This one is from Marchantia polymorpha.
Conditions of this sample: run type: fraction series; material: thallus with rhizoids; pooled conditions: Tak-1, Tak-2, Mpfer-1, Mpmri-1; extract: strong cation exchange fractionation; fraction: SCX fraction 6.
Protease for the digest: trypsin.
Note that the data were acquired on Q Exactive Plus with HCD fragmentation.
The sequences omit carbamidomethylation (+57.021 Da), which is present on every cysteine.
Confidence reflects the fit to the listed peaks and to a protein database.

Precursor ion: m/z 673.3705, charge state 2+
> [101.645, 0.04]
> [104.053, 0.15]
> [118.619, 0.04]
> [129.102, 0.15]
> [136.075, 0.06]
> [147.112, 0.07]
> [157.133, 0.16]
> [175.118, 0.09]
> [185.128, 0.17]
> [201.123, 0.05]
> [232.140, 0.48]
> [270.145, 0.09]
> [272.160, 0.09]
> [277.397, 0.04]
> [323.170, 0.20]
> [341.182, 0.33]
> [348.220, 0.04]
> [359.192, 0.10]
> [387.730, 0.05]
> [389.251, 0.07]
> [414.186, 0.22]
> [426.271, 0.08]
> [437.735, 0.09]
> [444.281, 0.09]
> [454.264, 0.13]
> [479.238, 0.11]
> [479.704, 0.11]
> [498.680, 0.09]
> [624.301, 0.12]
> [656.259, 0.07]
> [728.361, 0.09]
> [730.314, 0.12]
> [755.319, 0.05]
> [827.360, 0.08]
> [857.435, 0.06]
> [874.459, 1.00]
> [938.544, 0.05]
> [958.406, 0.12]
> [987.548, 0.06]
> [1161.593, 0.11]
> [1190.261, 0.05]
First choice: ALSSIPSSVDNKK (secure)
Molecular formula: C57H100N16O21
Calculated mass: 1344.7249 Da
Error: +1.2 ppm
Explained intensity: 49%
Organism: Marchantia polymorpha
Precursor neutral mass: 1344.726 Da
Order taken from the database: A1-L2, P6-D10, N11-K12
Assignments:
874.459 → y8+
341.182 → b4-H2O+
185.128 → b2+
157.133 → a2+
129.102 → y1-H2O+
454.264 → b5-H2O+
1161.593 → y11+
359.192 → b4+
437.735 → y8++
272.160 → b3+
147.112 → y1+
389.251 → y3+
987.548 → y9+
857.435 → y8-NH3+
201.123 → int LS